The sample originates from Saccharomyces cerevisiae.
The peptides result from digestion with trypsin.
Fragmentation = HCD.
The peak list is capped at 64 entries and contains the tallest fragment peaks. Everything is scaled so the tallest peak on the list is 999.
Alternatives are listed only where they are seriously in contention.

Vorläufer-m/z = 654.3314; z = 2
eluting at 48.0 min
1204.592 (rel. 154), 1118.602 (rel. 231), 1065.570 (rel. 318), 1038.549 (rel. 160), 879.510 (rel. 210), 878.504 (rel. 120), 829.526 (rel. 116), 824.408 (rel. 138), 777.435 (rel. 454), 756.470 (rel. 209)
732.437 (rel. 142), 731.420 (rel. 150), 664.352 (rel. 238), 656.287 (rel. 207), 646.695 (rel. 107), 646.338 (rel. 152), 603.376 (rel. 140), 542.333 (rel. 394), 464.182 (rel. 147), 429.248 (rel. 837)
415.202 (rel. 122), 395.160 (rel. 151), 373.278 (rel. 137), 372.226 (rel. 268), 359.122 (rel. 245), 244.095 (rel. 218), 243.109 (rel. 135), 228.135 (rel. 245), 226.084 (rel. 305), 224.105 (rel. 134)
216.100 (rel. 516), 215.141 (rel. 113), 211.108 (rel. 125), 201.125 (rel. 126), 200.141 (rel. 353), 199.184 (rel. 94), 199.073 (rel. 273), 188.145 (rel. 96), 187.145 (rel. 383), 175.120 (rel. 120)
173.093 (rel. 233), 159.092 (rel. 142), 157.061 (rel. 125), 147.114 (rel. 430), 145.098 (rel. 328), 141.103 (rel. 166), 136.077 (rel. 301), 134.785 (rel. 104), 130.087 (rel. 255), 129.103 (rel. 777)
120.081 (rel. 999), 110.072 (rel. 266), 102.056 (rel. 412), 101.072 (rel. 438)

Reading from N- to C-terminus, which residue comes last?
Lysine, written K.

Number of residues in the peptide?
It contains 11 residues.

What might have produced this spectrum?
NEDAFQTELLK - near certain, 99%

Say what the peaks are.
imm Q	101.072
imm E	102.056
imm F	120.081
y1-H2O	129.103
y1-NH3	130.087
y1	147.114
a2	216.100
b2-H2O	226.084
b2	244.095
b3	359.122
y5	603.376
y7	878.504